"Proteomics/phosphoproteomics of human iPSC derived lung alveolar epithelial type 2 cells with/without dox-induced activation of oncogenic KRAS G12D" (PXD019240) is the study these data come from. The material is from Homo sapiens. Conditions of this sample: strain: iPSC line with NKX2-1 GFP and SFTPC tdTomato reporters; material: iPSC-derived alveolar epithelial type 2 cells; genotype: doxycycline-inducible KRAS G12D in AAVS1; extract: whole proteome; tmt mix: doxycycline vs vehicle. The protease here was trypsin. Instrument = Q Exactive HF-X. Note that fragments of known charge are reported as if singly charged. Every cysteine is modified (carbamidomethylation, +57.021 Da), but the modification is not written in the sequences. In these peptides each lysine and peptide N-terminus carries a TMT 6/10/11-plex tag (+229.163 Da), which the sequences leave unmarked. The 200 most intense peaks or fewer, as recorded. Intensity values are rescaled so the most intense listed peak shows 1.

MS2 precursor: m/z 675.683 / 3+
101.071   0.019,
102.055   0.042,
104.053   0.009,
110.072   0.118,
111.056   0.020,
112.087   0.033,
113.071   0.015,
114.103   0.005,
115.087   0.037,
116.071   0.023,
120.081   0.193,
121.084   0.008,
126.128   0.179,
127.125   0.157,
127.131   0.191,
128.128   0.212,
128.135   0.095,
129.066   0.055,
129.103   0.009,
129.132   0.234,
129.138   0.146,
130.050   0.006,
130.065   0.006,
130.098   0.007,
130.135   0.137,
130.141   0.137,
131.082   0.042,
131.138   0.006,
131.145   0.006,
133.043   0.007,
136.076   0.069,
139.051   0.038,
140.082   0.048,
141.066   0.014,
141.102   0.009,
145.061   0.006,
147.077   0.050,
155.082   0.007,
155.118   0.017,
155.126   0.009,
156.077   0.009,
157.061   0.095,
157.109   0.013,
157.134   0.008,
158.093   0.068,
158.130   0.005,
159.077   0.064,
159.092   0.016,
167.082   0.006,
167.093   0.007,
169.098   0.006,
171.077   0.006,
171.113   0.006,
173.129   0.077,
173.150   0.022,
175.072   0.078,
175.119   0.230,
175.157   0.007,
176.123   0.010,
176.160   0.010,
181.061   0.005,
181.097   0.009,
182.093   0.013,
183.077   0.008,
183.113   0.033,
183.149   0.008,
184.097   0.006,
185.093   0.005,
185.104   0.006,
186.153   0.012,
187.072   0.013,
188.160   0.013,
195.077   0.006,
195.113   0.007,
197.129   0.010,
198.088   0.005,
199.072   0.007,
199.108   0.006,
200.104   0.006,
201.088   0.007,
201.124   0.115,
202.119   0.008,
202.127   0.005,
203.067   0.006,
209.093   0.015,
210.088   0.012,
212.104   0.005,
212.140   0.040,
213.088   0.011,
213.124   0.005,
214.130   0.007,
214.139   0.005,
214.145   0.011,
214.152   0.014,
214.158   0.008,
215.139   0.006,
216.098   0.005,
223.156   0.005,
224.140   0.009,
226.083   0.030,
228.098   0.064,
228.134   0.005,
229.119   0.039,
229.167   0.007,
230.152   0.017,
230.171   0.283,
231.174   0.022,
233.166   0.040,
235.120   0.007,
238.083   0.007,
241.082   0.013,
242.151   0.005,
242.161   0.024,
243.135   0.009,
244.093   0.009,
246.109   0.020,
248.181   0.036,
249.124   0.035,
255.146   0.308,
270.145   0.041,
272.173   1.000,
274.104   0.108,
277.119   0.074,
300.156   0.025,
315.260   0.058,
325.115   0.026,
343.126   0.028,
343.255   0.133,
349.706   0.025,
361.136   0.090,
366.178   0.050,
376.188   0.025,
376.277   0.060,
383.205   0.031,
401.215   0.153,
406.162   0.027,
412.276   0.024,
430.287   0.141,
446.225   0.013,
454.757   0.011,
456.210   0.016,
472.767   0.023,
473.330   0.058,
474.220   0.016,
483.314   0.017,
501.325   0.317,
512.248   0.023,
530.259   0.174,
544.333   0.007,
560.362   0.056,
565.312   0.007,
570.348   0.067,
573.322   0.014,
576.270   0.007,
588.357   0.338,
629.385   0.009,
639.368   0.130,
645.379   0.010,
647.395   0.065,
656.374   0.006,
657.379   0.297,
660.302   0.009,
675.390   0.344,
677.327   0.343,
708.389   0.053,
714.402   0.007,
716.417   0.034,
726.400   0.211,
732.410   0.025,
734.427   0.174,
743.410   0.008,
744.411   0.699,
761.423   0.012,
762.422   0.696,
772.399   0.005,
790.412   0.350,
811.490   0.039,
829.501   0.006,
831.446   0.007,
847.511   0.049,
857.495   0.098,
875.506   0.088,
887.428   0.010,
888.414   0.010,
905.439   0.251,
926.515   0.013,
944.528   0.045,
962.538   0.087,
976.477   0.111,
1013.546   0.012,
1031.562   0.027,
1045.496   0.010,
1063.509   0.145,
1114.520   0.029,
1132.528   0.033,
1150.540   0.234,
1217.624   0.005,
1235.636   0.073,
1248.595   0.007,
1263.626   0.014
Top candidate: LSASSSISSADLFEEPR (99%)
Molecular formula: C84[13C]4H142N21[15N]O32
Share of listed intensity explained: 80%
Backbone bonds with an ion: 15 of 16
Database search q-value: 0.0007
Organism: Homo sapiens
Neutral mass: 2024.027 Da
Marked peaks:
* 272.173 = y2
* 744.411 = b6-18
* 762.422 = b6
* 790.412 = y6
* 677.327 = y5
* 588.357 = b4
* 501.325 = b3
* 255.146 = y2-17
* 657.379 = b5-18
* 230.171 = tag ion
* 905.439 = y7
* 129.132 = tag reporter
* 1150.540 = y10
* 175.119 = y1
* 128.128 = tag reporter
* 120.081 = imm(F)
* 127.131 = tag reporter
* 126.128 = tag reporter
* 734.427 = a6
* 530.259 = y4
* 127.125 = tag reporter
* 401.215 = y3
* 129.138 = tag reporter
* 1063.509 = y9
* 430.287 = b2
* 130.135 = tag reporter
* 130.141 = tag reporter
* 343.255 = b1
* 201.124 = internal-SI
* 976.477 = y8
* 274.104 = internal-SAD
* 857.495 = b7-18
* 157.061 = internal-SS-18
* 128.135 = tag reporter
* 361.136 = internal-SSAD
* 875.506 = b7
* 962.538 = b8
* 175.072 = internal-SS
* 173.129 = internal-SI-28
* 277.119 = internal-FE
* 1235.636 = b11
* 158.093 = y1-17
* 570.348 = b4-18
* 159.077 = internal-SA
* 228.098 = internal-SAS-18
* 315.260 = a1
* 473.330 = a3
* 560.362 = a4
* 147.077 = internal-SS-28
* 847.511 = a7
* 944.528 = b8-18
* 131.082 = internal-SA-28
* 102.055 = imm(E)
* 229.119 = internal-DL
* 249.124 = internal-FE-28
* 183.113 = internal-SI-18
* 1132.528 = y10-18
* 112.087 = imm(R-17)
* 383.205 = y3-18
* 406.162 = internal-FEE
* 1031.562 = b9-18
* 376.188 = internal-DLF
* 300.156 = internal-ADL
* 412.276 = b2-18
* 512.248 = y4-18
* 231.174 = tag ion M+1
* 246.109 = internal-SAS
* 483.314 = b3-18
* 1263.626 = y11
* 141.066 = internal-SA-18
* 187.072 = internal-AD
* 157.109 = y1-18
* 888.414 = y7-17
* 1045.496 = y9-18
* 887.428 = y7-18
* 176.123 = y1 M+1
* 660.302 = y5-17
* 121.084 = imm(F) M+1
* 131.145 = tag reporter
* 131.138 = tag reporter
* 202.127 = internal-SI M+1
* 772.399 = y6-18
* 1217.624 = b11-18